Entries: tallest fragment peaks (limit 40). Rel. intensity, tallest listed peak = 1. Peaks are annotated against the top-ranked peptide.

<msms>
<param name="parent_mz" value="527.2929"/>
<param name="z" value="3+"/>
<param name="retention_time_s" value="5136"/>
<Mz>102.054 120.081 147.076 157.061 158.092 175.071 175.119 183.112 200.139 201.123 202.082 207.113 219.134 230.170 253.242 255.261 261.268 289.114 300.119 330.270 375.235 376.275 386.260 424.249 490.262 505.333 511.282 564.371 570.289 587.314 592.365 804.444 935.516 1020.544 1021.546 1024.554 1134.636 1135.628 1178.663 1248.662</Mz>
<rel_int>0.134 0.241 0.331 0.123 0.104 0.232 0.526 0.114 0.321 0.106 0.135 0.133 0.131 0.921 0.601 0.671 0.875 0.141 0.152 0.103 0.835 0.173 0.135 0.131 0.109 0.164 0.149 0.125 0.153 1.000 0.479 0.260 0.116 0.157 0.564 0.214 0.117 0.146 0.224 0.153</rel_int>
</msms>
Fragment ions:
120.081 F immonium
147.076 a2+
157.061 b2-H2O+
158.092 y1-NH3+
175.071 b2+
175.119 y1+
230.170 cleaved tag
289.114 b3+
300.119 internal-PDS
375.235 y3+
490.262 y4+
570.289 y5-NH3+
587.314 y5+
592.365 internal-SFK(+229.16)
1178.663 y8+
Putative peptide: SSNISFK(+229.16)PDSLR (firm, 99%)
Mods: a TMT 6/10/11-plex tag on K7
Monoisotopic mass: 1578.8569 Da
Precursor error: +0.0 ppm
Share of listed intensity explained: 48%
Source protein: Tektin (MGAL_10B039022, A0A8B6CY60)
Precursor neutral mass: 1578.857 Da
Order taken from the database: S5-K7, S10-L11

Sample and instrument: The biological material was derived from Mytilus galloprovincialis. Digestion: trypsin. The mass spectrometer was LTQ Orbitrap Elite.